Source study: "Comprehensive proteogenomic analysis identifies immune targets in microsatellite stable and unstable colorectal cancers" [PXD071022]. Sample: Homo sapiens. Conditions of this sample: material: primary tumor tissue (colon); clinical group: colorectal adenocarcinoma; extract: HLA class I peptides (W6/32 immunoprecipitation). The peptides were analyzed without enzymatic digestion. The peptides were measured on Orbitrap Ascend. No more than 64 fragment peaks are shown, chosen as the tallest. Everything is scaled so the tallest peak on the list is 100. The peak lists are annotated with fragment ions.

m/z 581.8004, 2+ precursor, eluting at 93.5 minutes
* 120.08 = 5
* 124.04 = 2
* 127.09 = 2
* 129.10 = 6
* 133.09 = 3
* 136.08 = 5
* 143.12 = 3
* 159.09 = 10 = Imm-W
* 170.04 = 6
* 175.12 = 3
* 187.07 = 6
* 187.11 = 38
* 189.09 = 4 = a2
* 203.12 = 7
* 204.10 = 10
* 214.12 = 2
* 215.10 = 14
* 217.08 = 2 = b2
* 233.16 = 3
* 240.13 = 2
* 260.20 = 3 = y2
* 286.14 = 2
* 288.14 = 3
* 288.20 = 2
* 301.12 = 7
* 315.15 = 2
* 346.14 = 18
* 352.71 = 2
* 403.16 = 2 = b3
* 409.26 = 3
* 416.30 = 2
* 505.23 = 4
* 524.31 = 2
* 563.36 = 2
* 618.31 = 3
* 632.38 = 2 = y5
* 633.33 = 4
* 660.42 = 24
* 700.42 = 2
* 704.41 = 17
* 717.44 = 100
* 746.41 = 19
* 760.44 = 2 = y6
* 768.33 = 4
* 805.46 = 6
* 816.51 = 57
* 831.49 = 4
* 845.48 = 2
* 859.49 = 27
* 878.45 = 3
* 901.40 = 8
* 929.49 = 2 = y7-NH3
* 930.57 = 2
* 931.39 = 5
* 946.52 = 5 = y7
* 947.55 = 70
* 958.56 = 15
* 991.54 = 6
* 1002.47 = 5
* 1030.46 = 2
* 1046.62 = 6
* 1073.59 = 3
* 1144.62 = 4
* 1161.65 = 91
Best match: SEWQMIQKL
ID confidence: probable
Modified residues: none
Calculated mass: 1161.5852 Da
Mass error: +0.9 ppm
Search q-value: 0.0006
Protein match: Ubiquitin carboxyl-terminal hydrolase 48 (USP48, Q86UV5)
Location: 802-810
Neutral mass: 1161.586 Da
Order taken from the database: S1-E2, M5-Q7, K8-L9
Looks chimeric with: DVMVGPFKLR (2+, m/z 581.33): 175.12: y1 | 215.10: b2 | 288.20: y2 | 346.14: b3 | 416.30: y3 | 563.36: y4 | 660.42: y5 | 717.44: y6 | 816.51: y7 | 947.55: y8 | 1046.62: y9